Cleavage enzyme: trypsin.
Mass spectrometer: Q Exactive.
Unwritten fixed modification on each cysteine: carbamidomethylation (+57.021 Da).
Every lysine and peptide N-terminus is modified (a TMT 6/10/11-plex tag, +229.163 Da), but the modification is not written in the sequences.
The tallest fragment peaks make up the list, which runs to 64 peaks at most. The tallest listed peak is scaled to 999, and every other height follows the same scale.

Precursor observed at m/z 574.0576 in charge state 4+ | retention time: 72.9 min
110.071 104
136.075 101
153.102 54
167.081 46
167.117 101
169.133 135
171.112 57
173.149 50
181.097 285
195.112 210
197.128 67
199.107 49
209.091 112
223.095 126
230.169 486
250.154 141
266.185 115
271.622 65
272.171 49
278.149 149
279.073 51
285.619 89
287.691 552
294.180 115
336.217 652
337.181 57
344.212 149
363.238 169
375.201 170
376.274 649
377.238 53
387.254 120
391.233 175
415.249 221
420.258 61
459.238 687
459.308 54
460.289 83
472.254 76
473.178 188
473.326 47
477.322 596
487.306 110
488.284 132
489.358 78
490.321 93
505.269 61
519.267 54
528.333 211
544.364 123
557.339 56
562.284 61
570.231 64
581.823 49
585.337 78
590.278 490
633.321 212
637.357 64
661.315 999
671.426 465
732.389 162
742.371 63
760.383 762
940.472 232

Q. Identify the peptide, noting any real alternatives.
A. NDMAVPT[Phospho]PPPPPVPPTK [99%]

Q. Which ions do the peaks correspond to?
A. internal PP-CO 167.117, internal VP-CO 169.133, internal AV 171.112, internal PT-H2O 181.097, internal PP 195.112, internal VP 197.128, internal PT 199.107, whole tag 230.169, internal PT[Phospho] 279.073, y3²⁺ 287.691, internal PPV 294.180, y4²⁺ 336.217, b1 344.212, y1 376.274, y5-NH3²⁺ 377.238, internal PPPV 391.233, b2 459.238, y2-H2O 459.308, internal PT[Phospho]PP 473.178, y2 477.322, internal PPPPV 488.284, a3 562.284, internal PT[Phospho]PPP 570.231, internal PPPPPV 585.337, b3 590.278, a4 633.321, b4 661.315, y4 671.426, a5 732.389, b5-H2O 742.371, b5 760.383, b7-H3PO4 940.472